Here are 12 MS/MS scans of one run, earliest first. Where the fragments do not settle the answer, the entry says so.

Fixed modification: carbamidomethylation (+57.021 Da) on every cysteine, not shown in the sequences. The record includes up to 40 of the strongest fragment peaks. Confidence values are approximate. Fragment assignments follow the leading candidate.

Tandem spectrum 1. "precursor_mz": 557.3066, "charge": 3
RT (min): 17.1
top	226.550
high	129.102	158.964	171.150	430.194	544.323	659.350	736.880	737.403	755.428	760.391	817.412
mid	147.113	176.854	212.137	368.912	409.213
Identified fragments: nothing assigned
Putative peptide: not identified
Observed mass: 1668.898 Da

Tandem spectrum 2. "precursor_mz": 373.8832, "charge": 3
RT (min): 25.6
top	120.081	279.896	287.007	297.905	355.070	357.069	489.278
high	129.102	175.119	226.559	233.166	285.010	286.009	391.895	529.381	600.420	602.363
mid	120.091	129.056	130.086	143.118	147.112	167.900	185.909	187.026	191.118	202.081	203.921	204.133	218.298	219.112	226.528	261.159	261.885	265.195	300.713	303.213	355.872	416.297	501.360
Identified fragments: nothing assigned
Putative peptide: not identified
Observed mass: 1118.628 Da

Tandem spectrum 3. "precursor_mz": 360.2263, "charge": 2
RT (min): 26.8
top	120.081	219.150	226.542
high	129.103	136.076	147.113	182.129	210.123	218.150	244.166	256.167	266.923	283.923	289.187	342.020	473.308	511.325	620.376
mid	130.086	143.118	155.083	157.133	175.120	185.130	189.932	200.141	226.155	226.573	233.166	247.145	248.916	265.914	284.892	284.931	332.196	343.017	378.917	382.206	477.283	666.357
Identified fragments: 147.113 = y1, 218.150 = y2, 289.187 = y3, 473.308 = y5, 620.376 = y6, 247.145 = b2, 129.103 = y1-H2O, 130.086 = y1-NH3, 200.141 = y2-H2O, 219.150 = a2, 157.133 = LA-CO internal, 185.130 = LA internal, 256.167 = LAA internal, 332.196 = FLA internal, 120.081 = imm. F
Putative peptide: VFLAAAK
Estimated confidence: 0.85
Other possibilities: none of these (0.15)
Formula: C35H58N8O8
Matched intensity: 53%
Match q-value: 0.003
Observed mass: 718.438 Da

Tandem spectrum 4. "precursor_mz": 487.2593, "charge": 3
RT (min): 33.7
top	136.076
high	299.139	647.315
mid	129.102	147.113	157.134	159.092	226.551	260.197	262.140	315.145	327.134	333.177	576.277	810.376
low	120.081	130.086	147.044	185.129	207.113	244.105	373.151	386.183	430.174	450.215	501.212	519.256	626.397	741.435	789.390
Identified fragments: nothing assigned
Putative peptide: no confident match
Observed mass: 1458.756 Da
Some peaks fit a peptide that may have been co-isolated: YYAGWADK [z=2] - 147.113 = y1, 262.140 = y2, 327.134 = b2, 333.177 = y3, 519.256 = y4, 576.277 = y5, 647.315 = y6, 810.376 = y7

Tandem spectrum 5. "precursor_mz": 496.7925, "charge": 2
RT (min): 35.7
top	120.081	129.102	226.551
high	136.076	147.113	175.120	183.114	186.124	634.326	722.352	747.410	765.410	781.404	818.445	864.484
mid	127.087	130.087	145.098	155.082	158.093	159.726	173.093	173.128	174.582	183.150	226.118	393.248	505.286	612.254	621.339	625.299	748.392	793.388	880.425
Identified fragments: 147.113 = y1, 393.248 = y3, 765.410 = y7, 864.484 = y8, 747.410 = b7, 129.102 = y1-H2O, 130.087 = y1-NH3, 748.392 = y7-NH3, 120.081 = imm. F
Putative peptide: KVDVSAFVK
Estimated confidence: 0.90
Formula: C46H77N11O13
Matched intensity: 38%
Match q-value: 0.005
Observed mass: 991.570 Da

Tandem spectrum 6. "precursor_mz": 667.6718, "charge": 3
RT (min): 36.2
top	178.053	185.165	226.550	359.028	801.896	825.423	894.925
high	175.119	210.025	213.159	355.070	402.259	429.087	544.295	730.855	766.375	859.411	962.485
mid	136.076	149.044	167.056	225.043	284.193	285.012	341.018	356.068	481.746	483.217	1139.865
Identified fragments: nothing assigned
Putative peptide: unassigned
Observed mass: 1999.994 Da

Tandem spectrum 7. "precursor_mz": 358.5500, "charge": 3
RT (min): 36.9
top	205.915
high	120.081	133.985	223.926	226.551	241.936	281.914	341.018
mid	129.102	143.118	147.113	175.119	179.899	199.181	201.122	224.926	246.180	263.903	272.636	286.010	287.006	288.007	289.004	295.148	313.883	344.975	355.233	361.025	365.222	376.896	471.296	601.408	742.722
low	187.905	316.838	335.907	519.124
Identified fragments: nothing assigned
Putative peptide: no peptide assigned
Observed mass: 1072.628 Da

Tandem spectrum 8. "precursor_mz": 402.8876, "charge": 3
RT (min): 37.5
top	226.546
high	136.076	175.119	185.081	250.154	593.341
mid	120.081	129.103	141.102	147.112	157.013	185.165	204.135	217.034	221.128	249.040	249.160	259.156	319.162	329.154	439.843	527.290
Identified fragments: 147.112 = y1, 204.135 = y2, 319.162 = y3, 329.154 = b3, 527.290 = b5, 129.103 = y1-H2O, 120.081 = imm. F
Putative peptide: GDRVVLTFDGK
Estimated confidence: 0.90
Formula: C53H87N15O17
Matched intensity: 19%
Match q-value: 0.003
Observed mass: 1205.641 Da

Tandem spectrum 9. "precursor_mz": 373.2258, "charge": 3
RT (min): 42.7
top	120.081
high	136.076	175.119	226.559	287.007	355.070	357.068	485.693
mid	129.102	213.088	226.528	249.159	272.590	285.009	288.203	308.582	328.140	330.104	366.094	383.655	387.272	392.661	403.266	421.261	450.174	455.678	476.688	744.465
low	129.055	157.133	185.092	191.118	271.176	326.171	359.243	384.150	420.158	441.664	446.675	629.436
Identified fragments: 403.266 = y4, 629.436 = y6, 744.465 = y7, 421.261 = y8++, 129.102 = y1-H2O, 249.159 = a2, 136.076 = imm. Y
Putative peptide: YLPDLIAGKK
Estimated confidence: 0.85
Other possibilities: none of these (0.15)
Formula: C53H88N12O14
Matched intensity: 12%
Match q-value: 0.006
Source protein: Acyl-CoA dehydrogenase NM domain-like protein (FOMPIDRAFT_1037237, S8E1H6)
Observed mass: 1116.656 Da

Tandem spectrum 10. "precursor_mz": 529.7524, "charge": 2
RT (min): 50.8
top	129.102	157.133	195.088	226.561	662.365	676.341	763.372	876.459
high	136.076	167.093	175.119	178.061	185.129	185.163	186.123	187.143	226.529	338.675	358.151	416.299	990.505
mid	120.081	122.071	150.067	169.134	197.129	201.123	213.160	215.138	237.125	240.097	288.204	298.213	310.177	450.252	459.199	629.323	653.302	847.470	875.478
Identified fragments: nothing assigned
Putative peptide: no peptide assigned
Observed mass: 1057.490 Da

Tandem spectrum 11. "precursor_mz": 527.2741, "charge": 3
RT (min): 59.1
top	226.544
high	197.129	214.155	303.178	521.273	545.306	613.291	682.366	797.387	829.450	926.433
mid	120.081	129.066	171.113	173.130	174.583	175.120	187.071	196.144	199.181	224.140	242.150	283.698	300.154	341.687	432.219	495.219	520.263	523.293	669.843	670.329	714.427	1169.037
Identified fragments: 175.120 = y1, 520.263 = y9++, 669.843 = y12++, 242.150 = b2, 670.329 = b6, 224.140 = b2-H2O, 523.293 = b5-H2O, 214.155 = a2, 521.273 = prec-H2O+++
Putative peptide: QIAEVEVPSSDHLR
Estimated confidence: 0.75
Other possibilities: none of these (0.25)
Observed mass: 1578.800 Da

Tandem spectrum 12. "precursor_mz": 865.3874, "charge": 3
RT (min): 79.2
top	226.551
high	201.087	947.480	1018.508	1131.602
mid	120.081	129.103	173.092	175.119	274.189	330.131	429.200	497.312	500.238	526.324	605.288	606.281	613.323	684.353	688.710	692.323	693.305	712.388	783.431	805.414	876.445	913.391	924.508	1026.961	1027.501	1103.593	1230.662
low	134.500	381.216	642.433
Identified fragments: 175.119 = y1, 274.189 = y2, 606.281 = y5, 693.305 = y6, 913.391 = y8, 201.087 = b2, 173.092 = a2, 120.081 = imm. F
Putative peptide: AELNDFFTRELSEEGYSGCDVR
Estimated confidence: 0.60
Other possibilities: none of these (0.40)
Observed mass: 2593.140 Da

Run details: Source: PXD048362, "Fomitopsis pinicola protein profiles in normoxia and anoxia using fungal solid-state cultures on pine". The sample was obtained from Fomitopsis pinicola. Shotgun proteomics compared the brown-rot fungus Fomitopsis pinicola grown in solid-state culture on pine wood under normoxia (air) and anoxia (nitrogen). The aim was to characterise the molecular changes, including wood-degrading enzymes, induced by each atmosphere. Protein cleavage by trypsin. The measurements were made on Orbitrap Exploris 480.